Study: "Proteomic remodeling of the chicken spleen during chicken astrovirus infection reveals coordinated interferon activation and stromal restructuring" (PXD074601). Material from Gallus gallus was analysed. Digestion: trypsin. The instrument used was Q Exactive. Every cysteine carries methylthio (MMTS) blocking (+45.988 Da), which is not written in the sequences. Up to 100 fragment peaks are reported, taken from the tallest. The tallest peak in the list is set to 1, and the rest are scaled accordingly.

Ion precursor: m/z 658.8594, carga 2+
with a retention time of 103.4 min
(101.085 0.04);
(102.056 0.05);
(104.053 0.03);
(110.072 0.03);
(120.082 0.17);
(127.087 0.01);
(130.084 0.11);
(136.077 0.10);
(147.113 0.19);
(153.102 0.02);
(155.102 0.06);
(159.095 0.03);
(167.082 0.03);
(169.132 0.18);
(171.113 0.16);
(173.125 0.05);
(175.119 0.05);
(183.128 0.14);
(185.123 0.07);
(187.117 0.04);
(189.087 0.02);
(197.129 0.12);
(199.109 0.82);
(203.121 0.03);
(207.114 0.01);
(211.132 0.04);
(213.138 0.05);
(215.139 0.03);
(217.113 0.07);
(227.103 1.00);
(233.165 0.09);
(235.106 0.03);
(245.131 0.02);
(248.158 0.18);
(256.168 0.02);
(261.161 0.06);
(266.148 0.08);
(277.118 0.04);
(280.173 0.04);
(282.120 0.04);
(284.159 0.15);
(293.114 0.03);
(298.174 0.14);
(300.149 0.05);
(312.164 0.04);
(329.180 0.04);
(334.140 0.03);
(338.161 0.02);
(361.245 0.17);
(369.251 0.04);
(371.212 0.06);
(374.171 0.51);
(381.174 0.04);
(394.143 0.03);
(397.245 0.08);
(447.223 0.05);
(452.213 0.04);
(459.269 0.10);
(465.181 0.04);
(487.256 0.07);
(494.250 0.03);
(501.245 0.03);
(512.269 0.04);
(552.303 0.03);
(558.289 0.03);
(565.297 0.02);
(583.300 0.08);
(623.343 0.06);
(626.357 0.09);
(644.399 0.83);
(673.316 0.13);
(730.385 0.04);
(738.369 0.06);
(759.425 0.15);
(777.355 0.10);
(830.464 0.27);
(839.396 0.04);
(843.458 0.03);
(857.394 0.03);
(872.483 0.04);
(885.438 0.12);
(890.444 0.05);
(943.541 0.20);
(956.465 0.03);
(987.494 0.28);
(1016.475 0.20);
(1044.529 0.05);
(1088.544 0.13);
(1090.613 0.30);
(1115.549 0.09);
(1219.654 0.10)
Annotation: {"imm(E)": 102.06, "imm(F)": 120.08, "y1-NH3": 130.08, "y1": 147.11, "LT-H2O internal": 197.13, "a2": 199.11, "LT internal": 215.14, "b2": 227.10, "FL-CO internal": 233.17, "y2": 248.16, "FL internal": 261.16, "PSV-H2O internal": 266.15, "EF internal": 277.12, "PSV internal": 284.16, "y3": 361.25, "y7-H2O++": 371.21, "b3": 374.17, "PSVL internal": 397.25, "FLAD internal": 447.22, "b4": 487.26, "b5": 558.29, "y6": 644.40, "b6": 673.32, "y7": 759.43, "y8": 830.46, "b8-H2O": 839.40, "b8": 857.39, "y9": 943.54, "b9": 956.47, "y10": 1090.61, "y11": 1219.65}
Peptide: PEFLADPSVLTK, 99%
PTMs: none
Molecular formula: C61H97N13O19
Calculated mass: 1315.7024 Da
Precursor mass error: +1.4 ppm
Matched intensity: 63%
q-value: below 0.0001
Observed mass: 1315.704 Da
Likely interfering peptide: TPVMFDAYEIK (2+, m/z 657.33): b3 298.17, y4 552.30, y5 623.34, y6 738.37, y7 885.44, y8 1016.48, y9 1115.55